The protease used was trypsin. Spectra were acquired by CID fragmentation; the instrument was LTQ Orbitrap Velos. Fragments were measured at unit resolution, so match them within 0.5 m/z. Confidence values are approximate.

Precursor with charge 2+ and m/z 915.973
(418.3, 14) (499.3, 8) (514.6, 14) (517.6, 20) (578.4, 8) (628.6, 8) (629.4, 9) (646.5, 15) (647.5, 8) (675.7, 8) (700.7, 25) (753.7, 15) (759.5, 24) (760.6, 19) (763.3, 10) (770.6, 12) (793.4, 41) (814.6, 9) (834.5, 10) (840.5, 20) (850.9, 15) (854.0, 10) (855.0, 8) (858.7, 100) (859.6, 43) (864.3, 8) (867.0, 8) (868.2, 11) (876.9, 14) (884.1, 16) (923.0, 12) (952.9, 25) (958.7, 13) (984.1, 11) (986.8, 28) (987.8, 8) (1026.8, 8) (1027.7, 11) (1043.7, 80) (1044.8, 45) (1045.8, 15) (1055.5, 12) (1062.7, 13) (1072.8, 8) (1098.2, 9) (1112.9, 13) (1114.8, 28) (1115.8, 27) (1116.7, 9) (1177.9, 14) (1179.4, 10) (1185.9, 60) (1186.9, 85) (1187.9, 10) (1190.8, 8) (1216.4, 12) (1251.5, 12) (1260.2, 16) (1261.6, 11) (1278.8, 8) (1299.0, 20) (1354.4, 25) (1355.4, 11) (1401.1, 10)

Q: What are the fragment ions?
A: y3 418.3 | y4 517.6 | b6-H2O or y5-H2O 628.6 | b6-NH3 629.4 | y5 or b6 646.5 | y13++ or b7-NH3 700.7 | y6 759.5 | b8-H2O 770.6 | y15++ 793.4 | y7 858.7 | y7 isotope 859.6 | y8 986.8 | y8 isotope 987.8 | y9-NH3 1026.8 | y9 1043.7 | y9 isotope 1044.8 | b11 1072.8 | y10 1114.8 | y11 1185.9 | y12 1299.0

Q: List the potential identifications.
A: DMGQTIAAGKVLEVNER (99%)